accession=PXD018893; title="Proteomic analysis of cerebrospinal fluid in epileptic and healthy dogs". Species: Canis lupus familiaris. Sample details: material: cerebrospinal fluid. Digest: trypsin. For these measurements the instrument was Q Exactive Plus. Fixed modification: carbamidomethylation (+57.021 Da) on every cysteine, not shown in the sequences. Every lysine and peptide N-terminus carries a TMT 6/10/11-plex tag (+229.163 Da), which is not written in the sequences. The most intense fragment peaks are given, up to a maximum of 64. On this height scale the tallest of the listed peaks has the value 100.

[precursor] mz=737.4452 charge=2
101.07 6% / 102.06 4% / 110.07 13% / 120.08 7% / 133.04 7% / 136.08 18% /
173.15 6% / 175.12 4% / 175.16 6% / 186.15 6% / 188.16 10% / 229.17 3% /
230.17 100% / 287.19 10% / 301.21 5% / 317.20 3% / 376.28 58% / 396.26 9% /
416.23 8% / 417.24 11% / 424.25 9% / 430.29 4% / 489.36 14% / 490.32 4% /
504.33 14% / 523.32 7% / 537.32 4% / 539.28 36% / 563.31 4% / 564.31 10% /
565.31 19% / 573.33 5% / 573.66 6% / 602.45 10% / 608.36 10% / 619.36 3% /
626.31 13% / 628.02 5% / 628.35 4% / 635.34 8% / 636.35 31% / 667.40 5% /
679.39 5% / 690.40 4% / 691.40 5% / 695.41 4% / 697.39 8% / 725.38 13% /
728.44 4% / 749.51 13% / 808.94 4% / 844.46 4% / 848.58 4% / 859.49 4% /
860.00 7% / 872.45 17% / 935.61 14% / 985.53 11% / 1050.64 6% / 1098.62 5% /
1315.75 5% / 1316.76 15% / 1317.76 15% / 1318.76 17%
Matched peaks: 376.28 y1 +K, 489.36 y2 +L, 602.45 y3 +L, 749.51 y4 +F, 848.58 y5 +V, 935.61 y6 +S, 1050.64 y7 +N(deam), 287.19 b1 +G, 424.25 b2 +H, 539.28 b3 +N(deam), 626.31 b4 +S, 725.38 b5 +V, 872.45 b6 +F, 985.53 b7 +L, 1098.62 b8 +L, 396.26 a2, 697.39 a5, 844.46 a6, 728.44 precursor-H2O^2, 110.07 imm H, 120.08 imm F, 230.17 intact tag
Proposed peptide: GHN(deam)SVFLLK (prob. 99%)
Modified residues: deamidation on N3; Formula: C63[13C]8H114N14[15N]2O17; Intensity explained: 54%; Bonds covered: 8 of 8; Measured neutral mass: 1472.876 Da; Stretches of unproven order: none